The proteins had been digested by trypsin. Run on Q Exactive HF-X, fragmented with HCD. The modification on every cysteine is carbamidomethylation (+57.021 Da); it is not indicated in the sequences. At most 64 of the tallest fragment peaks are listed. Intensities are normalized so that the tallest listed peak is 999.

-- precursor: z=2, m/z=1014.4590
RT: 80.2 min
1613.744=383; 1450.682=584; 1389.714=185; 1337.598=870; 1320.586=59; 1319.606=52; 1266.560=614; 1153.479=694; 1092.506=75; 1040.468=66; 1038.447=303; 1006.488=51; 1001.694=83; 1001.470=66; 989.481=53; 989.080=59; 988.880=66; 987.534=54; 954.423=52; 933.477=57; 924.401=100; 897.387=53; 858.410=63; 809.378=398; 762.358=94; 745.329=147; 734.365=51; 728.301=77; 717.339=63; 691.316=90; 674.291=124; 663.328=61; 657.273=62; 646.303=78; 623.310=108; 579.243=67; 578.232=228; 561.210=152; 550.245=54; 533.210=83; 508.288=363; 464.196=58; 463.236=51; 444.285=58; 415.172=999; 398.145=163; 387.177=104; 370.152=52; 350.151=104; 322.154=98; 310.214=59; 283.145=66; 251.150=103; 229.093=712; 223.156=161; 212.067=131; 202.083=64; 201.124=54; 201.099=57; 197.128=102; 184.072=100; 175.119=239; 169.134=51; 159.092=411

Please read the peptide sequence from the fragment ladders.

Given a precursor m/z of 1014.4590 and a charge of 2+, the neutral mass equals 2026.903 Da.

In the y series, reading runs from the C-terminus and begins at water plus a proton (19.018):
y1 175.119: +156.101 = R
y 508.288: +333.169 = a gap that this step does not resolve
y 623.310: +115.022 = D
y 809.378: +186.068 = tentatively W, or A + D, or E + G, order unknown
y 924.401: +115.023 = D
y 1038.447: +114.046 = N
y 1153.479: +115.032 = D
y 1266.560: +113.081 = L/I
y 1337.598: +71.038 = A
y 1450.682: +113.084 = L/I
y 1613.744: +163.062 = Y
MH+ minus the last y ion: 414.17 = a gap that this step does not resolve

Series: b; read from: N-terminus; start: a proton (1.007):
b2 229.093: +228.086 = tentatively M + P, or N + N, order unknown
b3 415.172: +186.079 = W
b4 578.232: +163.060 = Y
b5 691.316: +113.084 = L/I
b6 762.358: +71.042 = A

Combined: [228.086]WYLALDND[186.068]D[333.169]R. These steps give only the mass of each gap. Any L could be I.

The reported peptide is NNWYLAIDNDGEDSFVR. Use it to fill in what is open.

228.086: NN, 228.086 by calculation
186.068: GE, 186.064 by calculation
333.169: SFV, 333.169 by calculation
Its calculated mass is 2026.902 Da, and the precursor gives 2026.903.

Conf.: high
Matched peaks:
| m/z | ion |
|---|---|
| 415.172 | b3 |
| 1337.598 | y12 |
| 229.093 | b2 |
| 1153.479 | y10 |
| 1266.560 | y11 |
| 1450.682 | y13 |
| 159.092 | Imm-W |
| 809.378 | y7 |
| 1613.744 | y14 |
| 508.288 | y4 |
| 1038.447 | y9 |
| 175.119 | y1 |
| 578.232 | b4 |
| 398.145 | b3-NH3 |
| 561.210 | b4-NH3 |
| 745.329 | b6-NH3 |
| 212.067 | b2-NH3 |
| 674.291 | b5-NH3 |
| 623.310 | y5 |
| 387.177 | a3 |
| 350.151 | int. WY |
| 924.401 | y8 |
| 322.154 | int. WY-CO |
| 762.358 | b6 |
| 691.316 | b5 |
| 858.410 | b7-NH3 |
| 663.328 | a5 |
| 464.196 | int. NWY |
| 201.099 | a2 |
| 550.245 | a4 |
| 734.365 | a6 |
| 463.236 | int. WYL |